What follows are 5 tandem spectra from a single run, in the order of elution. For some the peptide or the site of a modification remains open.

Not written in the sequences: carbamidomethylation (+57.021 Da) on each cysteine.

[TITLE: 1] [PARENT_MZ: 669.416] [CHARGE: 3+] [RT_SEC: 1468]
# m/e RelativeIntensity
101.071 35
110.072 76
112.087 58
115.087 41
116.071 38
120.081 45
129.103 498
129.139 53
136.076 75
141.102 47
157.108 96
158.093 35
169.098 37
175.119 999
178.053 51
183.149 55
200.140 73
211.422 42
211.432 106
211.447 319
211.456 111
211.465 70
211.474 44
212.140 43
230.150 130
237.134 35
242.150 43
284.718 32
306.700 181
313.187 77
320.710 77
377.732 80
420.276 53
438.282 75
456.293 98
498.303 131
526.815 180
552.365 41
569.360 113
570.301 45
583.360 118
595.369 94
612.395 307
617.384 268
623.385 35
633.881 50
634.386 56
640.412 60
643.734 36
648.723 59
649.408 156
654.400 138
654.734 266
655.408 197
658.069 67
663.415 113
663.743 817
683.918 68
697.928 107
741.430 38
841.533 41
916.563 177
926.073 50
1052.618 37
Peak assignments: no assignments
Sequence: unknown

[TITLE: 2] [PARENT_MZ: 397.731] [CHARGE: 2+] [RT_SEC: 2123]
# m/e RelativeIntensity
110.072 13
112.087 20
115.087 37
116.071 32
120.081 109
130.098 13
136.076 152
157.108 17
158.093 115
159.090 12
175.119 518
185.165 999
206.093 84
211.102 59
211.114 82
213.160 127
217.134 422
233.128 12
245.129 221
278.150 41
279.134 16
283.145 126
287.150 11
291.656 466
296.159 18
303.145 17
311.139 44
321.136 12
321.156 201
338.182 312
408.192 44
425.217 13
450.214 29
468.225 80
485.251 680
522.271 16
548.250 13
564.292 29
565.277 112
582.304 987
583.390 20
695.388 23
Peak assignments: no assignments
Sequence: none found

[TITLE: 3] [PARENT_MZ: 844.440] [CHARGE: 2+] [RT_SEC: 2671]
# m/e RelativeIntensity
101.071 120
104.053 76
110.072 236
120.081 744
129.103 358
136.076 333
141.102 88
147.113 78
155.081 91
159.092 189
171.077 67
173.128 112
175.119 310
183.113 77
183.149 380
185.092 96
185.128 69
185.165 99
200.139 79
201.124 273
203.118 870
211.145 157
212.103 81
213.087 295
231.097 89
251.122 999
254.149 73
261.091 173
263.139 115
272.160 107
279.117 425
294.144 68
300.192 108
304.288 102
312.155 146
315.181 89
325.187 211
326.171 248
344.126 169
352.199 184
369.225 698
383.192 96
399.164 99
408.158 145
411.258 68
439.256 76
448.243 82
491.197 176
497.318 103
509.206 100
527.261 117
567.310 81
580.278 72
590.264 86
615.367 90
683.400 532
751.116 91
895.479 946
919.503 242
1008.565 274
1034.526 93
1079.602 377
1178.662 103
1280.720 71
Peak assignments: no assignments
Sequence: unknown

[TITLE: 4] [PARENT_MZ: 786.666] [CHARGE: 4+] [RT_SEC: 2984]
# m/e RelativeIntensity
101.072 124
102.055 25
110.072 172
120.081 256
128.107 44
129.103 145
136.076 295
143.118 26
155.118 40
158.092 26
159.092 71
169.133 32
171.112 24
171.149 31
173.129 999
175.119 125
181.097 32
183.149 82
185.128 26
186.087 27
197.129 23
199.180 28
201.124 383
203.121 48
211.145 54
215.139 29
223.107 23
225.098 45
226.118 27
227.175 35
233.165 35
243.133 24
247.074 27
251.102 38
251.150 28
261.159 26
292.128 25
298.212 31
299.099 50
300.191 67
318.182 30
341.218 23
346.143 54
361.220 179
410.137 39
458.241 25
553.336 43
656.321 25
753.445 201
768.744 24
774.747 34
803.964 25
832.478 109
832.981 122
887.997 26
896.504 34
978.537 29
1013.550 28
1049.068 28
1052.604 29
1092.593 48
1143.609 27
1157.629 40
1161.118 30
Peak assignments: no assignments
Sequence: unassigned

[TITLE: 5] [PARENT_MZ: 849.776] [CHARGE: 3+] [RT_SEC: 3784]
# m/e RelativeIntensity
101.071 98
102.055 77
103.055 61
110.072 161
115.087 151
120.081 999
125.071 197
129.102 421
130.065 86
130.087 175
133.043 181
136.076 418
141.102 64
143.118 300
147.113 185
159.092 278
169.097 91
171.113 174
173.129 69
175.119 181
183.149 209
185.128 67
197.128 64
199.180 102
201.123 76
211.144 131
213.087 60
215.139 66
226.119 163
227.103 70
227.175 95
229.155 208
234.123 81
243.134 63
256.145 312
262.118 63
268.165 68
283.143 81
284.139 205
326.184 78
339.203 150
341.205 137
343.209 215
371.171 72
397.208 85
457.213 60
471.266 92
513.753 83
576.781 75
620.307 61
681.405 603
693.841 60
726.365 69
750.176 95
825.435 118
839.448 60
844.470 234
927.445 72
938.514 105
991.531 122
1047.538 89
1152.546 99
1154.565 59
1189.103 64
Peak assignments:
immonium Q 101.071
immonium E 102.055
immonium F 120.081
immonium Y 136.076
PA-CO internal 141.102
a2 143.118
immonium W 159.092
PA internal 169.097
b2 171.113
y1 175.119
LP-CO internal 183.149
LP internal 211.144
EI-CO internal 215.139
QP internal 226.119
NF-CO internal 234.123
EI internal 243.134
PW-CO internal 256.145
NF internal 262.118
b3 268.165
PW internal 284.139
y3-NH3 326.184
PLQ internal 339.203
y6++ 341.205
y3 343.209
PWS internal 371.171
y4 471.266
y6 681.405
y7 844.470
y8 991.531
y18++ 1047.538
y20++ 1189.103
Sequence: GLPWSAGEREIVNFFYPLQPAR
Confidence: 0.90
Next best: nothing close

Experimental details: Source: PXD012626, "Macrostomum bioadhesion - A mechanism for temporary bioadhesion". In terms of species, the sample is from Macrostomum lignano. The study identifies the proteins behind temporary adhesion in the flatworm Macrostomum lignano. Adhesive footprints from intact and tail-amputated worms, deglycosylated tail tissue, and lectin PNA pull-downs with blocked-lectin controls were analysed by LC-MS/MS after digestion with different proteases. The sample: strain: DV1. Digestion of the proteins employed trypsin. Tandem mass spectra were obtained on Q Exactive by means of HCD fragmentation.